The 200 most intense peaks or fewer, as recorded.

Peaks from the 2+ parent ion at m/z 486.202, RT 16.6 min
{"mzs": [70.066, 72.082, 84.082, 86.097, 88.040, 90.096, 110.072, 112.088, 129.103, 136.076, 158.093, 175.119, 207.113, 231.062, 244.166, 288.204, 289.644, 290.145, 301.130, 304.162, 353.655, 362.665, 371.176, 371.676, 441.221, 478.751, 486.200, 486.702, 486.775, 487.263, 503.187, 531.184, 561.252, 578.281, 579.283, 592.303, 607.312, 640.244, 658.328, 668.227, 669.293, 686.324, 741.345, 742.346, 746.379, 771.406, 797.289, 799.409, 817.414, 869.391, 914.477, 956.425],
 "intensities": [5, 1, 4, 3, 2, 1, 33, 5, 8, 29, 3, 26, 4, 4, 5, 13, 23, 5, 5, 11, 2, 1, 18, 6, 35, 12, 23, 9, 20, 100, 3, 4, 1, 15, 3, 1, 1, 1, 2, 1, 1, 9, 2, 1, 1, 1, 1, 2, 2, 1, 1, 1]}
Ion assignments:
* 175.119 = y1 +R
* 304.162 = y2 +E
* 441.221 = y3 +H
* 578.281 = y4 +H
* 289.644 = y4^2
* 741.345 = y5 +Y
* 371.176 = y5^2
* 231.062 = b2 +DD
* 531.184 = b4 +YH
* 797.289 = b6 +HE
* 158.093 = y1-NH3
* 561.252 = y4-NH3
* 362.665 = y5-NH3^2
* 88.040 = a1
* 503.187 = a4
* 486.200 = prec^2
* 301.130 = internal-YH
* 110.072 = imm H
* 112.088 = imm R-NH3
* 136.076 = imm Y
* 290.145 = y4^2+i
* 371.676 = y5^2+i
* 486.702 = prec^2+i
* 579.283 = y4+i
* 742.346 = y5+i
Peptide call: DDYHHER
Conf.: 0.98
Modified residues: none
Calculated mass: 970.3893 Da
Explained intensity: 57%
Cleavages seen: 5 of 6
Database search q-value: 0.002
Organism: Mus musculus

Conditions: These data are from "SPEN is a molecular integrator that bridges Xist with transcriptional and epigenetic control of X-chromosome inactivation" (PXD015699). The sample under study is from Mus musculus. The sample: material: nuclear extract; extract: GFP-trap immunoprecipitate. Protease for the digest: trypsin. Fragmentation by HCD; spectra measured on Q Exactive HF-X.